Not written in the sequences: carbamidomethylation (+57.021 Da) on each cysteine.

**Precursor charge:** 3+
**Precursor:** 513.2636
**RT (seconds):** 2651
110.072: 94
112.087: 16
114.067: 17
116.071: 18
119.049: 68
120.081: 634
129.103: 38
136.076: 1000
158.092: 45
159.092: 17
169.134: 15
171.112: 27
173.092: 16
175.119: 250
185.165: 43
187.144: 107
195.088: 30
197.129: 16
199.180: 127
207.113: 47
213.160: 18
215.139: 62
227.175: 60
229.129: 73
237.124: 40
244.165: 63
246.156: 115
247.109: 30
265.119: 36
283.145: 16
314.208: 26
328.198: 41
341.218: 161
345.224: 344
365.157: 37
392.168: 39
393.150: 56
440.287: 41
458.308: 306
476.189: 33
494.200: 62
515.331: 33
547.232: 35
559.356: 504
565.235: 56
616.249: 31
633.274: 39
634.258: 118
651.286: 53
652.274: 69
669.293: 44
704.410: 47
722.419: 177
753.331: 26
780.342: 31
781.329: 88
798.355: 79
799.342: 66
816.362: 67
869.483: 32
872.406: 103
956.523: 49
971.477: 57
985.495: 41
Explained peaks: 175.119 y_1 +R, 246.156 y_2 +A, 345.224 y_3 +V, 458.308 y_4 +L, 559.356 y_5 +T, 722.419 y_6 +Y, 869.483 y_7 +F, 956.523 y_8 +S, 669.293 b_7, 816.362 b_8 +F, 158.092 y_1-NH3, 229.129 y_2-NH3, 328.198 y_3-NH3, 704.410 y_6-H2O, 392.168 b_4-H2O, 393.150 b_4-NH3, 494.200 b_5-NH3, 247.109 b_5-H2O²⁺, 565.235 b_6-NH3, 651.286 b_7-H2O, 652.274 b_7-NH3, 798.355 b_8-H2O, 799.342 b_8-NH3, 171.112 internal-VA, 173.092 internal-TA, 185.165 internal-LV-CO, 187.144 internal-TL-CO, 195.088 internal-GH, 197.129 internal-TL-H2O, 213.160 internal-LV, 215.139 internal-TL, 237.124 internal-YT-CO, 265.119 internal-YT, 314.208 internal-TLV, 110.072 immonium H, 112.087 immonium R-NH3, 120.081 immonium F, 136.076 immonium Y
Possible sequences:
#1 QSGHTASFYTLVAR	99%
Modified residues: none; Precursor mass error: +0.3 ppm; Cleavages seen: 8 of 13; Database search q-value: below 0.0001; Observed mass: 1536.769 Da

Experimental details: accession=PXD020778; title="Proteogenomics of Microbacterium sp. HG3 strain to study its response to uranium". Source organism: Microbacterium sp. Conditions of this sample: strain: HG3. The proteins were cleaved with trypsin. Data acquired on Q Exactive HF.